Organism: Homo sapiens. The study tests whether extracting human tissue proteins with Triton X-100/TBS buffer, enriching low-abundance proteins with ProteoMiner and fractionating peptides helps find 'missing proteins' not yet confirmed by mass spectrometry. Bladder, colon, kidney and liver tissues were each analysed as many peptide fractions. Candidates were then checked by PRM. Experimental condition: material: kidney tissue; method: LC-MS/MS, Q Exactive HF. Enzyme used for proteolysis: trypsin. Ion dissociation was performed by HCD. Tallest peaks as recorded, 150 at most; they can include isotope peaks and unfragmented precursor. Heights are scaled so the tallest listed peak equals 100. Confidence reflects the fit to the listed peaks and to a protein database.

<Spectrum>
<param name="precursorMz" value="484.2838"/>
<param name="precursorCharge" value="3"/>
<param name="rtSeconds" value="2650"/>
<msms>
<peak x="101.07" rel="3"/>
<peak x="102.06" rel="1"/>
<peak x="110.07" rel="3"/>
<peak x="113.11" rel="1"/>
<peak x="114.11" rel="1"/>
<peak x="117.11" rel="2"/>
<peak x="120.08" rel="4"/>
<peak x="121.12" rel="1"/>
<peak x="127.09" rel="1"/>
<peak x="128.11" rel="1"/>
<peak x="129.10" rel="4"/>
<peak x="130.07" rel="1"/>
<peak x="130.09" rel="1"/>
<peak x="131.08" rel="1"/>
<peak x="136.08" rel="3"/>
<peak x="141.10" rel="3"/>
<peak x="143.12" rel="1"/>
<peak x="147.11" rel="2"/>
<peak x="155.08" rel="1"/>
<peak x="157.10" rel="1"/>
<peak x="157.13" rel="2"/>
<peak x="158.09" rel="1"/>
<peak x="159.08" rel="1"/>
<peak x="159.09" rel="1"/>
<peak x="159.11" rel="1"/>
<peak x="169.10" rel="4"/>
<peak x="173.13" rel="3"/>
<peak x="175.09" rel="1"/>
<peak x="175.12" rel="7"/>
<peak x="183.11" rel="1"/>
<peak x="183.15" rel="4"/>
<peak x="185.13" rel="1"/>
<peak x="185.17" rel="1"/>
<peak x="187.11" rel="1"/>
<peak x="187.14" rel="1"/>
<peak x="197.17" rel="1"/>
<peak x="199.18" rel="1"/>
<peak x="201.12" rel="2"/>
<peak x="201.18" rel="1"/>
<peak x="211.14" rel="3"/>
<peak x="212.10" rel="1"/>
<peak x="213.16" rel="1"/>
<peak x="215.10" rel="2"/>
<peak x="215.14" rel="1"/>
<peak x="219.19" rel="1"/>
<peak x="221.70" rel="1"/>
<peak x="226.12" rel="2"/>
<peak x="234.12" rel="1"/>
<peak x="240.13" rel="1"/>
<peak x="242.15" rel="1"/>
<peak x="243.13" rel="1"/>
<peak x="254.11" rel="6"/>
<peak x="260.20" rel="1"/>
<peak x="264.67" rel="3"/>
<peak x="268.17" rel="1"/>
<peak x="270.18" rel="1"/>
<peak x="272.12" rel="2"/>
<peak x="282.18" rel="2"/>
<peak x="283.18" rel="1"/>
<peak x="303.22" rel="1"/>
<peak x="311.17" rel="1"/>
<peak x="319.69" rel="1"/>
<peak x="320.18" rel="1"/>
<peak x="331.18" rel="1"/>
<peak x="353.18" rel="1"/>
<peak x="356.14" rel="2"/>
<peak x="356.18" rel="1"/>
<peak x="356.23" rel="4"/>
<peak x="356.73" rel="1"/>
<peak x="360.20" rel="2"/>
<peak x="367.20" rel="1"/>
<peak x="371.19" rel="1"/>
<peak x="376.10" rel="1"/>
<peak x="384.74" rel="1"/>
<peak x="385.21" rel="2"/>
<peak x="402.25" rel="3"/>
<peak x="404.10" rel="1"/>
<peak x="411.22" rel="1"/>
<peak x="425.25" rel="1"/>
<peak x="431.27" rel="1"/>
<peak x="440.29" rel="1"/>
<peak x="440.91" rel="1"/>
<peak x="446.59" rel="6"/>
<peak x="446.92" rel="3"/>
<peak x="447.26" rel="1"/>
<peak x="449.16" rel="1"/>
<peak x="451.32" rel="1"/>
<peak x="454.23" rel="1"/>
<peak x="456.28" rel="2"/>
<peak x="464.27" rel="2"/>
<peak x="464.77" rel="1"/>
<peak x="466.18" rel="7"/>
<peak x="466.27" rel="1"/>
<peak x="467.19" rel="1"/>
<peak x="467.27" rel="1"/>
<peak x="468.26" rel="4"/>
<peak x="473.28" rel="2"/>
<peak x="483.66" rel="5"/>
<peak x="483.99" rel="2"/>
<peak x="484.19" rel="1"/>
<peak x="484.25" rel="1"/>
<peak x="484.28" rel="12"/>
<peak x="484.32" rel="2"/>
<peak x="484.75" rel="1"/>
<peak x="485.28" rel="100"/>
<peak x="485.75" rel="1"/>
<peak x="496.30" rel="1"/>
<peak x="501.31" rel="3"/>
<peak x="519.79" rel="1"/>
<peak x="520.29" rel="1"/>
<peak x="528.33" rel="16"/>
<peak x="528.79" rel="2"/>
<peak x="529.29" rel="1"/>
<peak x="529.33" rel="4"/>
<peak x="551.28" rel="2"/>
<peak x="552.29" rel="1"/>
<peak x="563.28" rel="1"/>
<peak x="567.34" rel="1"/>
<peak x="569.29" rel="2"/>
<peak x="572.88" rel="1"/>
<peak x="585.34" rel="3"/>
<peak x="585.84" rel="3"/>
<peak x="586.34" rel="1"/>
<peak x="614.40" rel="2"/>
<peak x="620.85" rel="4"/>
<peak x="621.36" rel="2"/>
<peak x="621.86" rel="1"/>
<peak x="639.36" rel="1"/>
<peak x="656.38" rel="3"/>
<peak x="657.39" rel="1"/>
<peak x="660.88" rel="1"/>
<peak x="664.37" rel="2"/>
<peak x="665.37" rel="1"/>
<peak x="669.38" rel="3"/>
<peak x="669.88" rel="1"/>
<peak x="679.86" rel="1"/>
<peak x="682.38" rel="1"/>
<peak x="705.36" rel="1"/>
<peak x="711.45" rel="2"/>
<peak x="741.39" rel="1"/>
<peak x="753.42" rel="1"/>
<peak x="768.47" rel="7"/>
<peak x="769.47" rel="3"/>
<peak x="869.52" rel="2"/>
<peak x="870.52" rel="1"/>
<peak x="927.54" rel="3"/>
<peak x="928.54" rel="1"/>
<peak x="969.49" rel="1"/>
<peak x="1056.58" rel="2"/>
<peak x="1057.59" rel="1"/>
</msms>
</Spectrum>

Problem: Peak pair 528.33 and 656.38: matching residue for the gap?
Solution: Gap 128.05: glutamine (Q), residue mass 128.06.

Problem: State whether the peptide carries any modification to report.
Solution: No, none.

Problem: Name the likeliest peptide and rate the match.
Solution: LPALEGTLQPQKR
Assignment confidence: confident

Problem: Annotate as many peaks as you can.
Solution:
101.07,Imm-Q
102.06,Imm-E
158.09,y1-NH3
175.12,y1
183.15,a2
211.14,b2
264.67,y4++
282.18,b3
303.22,y2
320.18,y5-NH3++
371.19,int(ALEG)
411.22,int(PALE)
431.27,y3
446.59,y12+++
446.92,y12+++ 13C
447.26,y12+++ 13C2
464.27,y8++
464.77,y8++ 13C
519.79,y9-H2O++
520.29,y9-H2O++ 13C
528.33,y4
528.79,y9++
529.29,y9++ 13C
529.33,y4 13C
569.29,int(PALEGT)
585.34,y10++
585.84,y10++ 13C
586.34,y10++ 13C2
620.85,y11++
621.36,y11++ 13C
621.86,y11++ 13C2
639.36,y5-NH3
656.38,y5
657.39,y5 13C
664.37,b7-H2O
665.37,b7-H2O 13C
669.38,y12++
669.88,y12++ 13C
682.38,b7
927.54,y8
928.54,y8 13C
1056.58,y9
1057.59,y9 13C